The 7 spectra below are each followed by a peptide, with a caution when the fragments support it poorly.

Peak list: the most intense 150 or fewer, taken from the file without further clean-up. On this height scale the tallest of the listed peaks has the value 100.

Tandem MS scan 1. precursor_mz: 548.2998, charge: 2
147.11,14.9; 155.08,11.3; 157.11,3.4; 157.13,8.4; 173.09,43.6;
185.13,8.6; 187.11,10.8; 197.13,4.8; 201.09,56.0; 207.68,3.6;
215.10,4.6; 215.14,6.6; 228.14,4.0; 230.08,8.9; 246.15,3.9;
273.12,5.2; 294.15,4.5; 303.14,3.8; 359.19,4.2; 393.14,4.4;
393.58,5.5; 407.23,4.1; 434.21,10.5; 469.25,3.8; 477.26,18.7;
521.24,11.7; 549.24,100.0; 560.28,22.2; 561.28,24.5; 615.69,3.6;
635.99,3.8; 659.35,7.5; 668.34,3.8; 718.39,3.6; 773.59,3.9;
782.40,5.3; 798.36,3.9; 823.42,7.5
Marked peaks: none made
Top candidate: none found
Precursor neutral mass: 1094.585 Da

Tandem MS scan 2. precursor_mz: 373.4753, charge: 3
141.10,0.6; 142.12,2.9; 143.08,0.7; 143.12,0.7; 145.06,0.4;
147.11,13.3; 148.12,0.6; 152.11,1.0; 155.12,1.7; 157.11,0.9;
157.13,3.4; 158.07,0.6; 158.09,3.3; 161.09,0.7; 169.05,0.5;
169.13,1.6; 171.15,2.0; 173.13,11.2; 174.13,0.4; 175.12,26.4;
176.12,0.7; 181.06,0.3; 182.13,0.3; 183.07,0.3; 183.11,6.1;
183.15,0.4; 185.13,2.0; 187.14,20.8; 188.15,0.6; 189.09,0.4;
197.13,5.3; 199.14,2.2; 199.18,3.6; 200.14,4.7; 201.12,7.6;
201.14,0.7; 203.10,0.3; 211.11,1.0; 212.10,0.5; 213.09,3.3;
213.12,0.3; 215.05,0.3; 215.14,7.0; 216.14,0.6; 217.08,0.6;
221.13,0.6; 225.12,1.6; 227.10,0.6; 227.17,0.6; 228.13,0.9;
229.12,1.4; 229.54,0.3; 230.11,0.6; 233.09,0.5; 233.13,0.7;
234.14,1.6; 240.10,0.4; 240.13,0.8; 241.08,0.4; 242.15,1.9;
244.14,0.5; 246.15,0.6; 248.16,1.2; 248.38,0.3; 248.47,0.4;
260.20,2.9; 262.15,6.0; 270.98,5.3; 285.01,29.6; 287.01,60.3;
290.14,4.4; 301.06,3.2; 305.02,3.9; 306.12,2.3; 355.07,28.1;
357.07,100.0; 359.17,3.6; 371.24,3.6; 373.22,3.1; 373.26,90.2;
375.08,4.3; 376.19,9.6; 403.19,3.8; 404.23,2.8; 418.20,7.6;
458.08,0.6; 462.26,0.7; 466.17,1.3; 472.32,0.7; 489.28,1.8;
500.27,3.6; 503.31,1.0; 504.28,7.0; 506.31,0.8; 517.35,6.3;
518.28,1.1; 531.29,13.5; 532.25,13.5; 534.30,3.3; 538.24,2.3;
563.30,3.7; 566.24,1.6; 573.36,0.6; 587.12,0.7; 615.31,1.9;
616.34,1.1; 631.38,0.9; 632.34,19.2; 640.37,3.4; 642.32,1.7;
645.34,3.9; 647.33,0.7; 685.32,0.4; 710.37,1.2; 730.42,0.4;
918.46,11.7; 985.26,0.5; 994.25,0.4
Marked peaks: none made
Top candidate: not identified
Precursor neutral mass: 1117.404 Da

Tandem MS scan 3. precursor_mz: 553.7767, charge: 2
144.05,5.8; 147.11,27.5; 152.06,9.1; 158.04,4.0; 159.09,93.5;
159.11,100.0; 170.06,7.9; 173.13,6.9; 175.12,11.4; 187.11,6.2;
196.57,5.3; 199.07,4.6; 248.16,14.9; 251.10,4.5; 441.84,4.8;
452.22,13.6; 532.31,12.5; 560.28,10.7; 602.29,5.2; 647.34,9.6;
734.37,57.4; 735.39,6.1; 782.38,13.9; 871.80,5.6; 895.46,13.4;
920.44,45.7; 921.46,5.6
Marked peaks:
147.11 y1 +K
532.31 y5
647.34 y6 +D
734.37 y7 +S
920.44 y8 +W
187.11 b2 +SV
452.22 y8-17^2
159.11 a2
159.09 immonium W
Top candidate: SVWSDSGIQK [good, 90%]
Matched intensity: 72%
Precursor neutral mass: 1105.539 Da

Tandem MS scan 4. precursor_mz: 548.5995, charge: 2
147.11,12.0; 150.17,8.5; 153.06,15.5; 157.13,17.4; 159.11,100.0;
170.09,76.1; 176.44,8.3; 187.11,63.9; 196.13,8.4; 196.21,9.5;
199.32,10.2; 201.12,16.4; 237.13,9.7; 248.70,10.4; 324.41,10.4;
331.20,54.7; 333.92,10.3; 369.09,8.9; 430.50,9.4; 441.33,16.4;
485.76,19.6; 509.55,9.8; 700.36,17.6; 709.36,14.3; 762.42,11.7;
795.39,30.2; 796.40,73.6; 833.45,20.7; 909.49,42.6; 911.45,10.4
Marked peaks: none made
Top candidate: no reliable match
Precursor neutral mass: 1095.184 Da

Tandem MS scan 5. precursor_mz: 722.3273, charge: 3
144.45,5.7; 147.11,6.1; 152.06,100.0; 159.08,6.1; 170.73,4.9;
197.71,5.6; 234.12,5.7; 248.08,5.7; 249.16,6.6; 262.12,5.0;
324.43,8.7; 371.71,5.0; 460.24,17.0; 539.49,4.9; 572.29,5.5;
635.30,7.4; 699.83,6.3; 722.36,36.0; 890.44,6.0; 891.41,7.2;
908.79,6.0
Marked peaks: none made
Top candidate: unidentified
Precursor neutral mass: 2163.960 Da

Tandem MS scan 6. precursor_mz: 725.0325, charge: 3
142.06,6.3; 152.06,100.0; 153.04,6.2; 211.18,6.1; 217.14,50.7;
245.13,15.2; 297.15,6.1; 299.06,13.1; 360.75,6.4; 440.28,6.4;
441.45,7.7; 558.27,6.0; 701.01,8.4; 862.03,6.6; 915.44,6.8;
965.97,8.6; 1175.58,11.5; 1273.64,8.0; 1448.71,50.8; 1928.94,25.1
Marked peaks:
1273.64 y11
915.44 y16^2
1928.94 y17 +V
245.13 b2 +ML
217.14 a2
Top candidate: MLVEVNDVVKNDETSDIPR [tentative, 60%]
Precursor neutral mass: 2172.076 Da

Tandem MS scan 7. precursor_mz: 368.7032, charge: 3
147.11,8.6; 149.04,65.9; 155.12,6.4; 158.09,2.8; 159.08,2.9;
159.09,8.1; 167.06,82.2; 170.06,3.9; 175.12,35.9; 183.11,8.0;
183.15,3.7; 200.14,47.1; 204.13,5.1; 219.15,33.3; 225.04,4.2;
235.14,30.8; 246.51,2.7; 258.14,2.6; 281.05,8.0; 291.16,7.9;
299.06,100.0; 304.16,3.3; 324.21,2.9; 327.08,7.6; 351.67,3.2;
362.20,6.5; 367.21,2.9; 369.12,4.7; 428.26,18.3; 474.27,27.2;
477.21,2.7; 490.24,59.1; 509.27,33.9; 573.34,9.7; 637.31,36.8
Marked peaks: none made
Top candidate: unidentified
Precursor neutral mass: 1103.088 Da

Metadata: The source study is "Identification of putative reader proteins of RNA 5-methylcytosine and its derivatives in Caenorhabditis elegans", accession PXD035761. The sample is from Caenorhabditis elegans. The proteins were cleaved with trypsin. Source instrument: Q Exactive. Fragment peaks have been charge-reduced to 1+ wherever their charge could be determined.